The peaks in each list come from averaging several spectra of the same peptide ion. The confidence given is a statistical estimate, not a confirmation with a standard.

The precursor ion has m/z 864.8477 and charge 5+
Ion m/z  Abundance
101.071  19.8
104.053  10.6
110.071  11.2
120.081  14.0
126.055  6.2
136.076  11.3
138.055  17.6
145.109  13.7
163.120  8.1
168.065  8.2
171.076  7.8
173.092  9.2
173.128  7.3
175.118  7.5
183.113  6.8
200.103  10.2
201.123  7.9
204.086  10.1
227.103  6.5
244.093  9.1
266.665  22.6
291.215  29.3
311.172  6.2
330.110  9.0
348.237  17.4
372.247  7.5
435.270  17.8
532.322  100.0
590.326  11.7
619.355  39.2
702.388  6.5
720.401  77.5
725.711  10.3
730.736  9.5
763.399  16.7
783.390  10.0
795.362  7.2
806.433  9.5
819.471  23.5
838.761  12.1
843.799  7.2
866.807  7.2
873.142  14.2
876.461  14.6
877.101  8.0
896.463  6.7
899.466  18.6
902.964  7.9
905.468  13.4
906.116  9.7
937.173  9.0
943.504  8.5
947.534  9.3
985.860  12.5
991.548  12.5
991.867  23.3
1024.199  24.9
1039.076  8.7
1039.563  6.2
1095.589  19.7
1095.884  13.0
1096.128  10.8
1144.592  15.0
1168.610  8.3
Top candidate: (itraq4)-RAPSVANIGS(ph)HC(cam)DLSLK(itraq4)IPEISIQDMTAQVTSPSGK(itraq4) - weak; (itraq4)-RAPSVANIGSHC(cam)DLS(ph)LK(itraq4)IPEISIQDMTAQVTSPSGK(itraq4) - very weak; (itraq4)-RAPS(ph)VANIGSHC(cam)DLSLK(itraq4)IPEISIQDMTAQVTSPSGK(itraq4) - very weak
Protein's organism: Mus musculus
Fragment ions, taking the likeliest candidate:
* 101.071 = Imm-Q
* 104.053 = Imm-M
* 110.071 = Imm-H
* 145.109 = tag ion
* 173.092 = int(TA)
* 173.128 = int(LS-28)
* 183.113 = int(LS-18)
* 200.103 = int(AQ)
* 201.123 = int(LS)
* 227.103 = int(PE)
* 244.093 = int(QD)
* 266.665 = y4^2
* 291.215 = y1
* 348.237 = y2
* 372.247 = b2
* 435.270 = y3
* 532.322 = y4
* 619.355 = y5
* 702.388 = y6-18
* 720.401 = y6
* 725.711 = b17^3
* 763.399 = b18^3
* 795.362 = b13^2
* 819.471 = y7
* 838.761 = b20^3
* 876.461 = b21^3
* 902.964 = b16-98^2
* 905.468 = b22^3
* 947.534 = y8
* 985.860 = b24^3
* 1024.199 = b25^3
* 1039.076 = b17-98^2
* 1039.563 = b17-98^2 13C
* 1144.592 = b18^2

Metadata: Organism: Mus musculus. Fragmentation was carried out by HCD.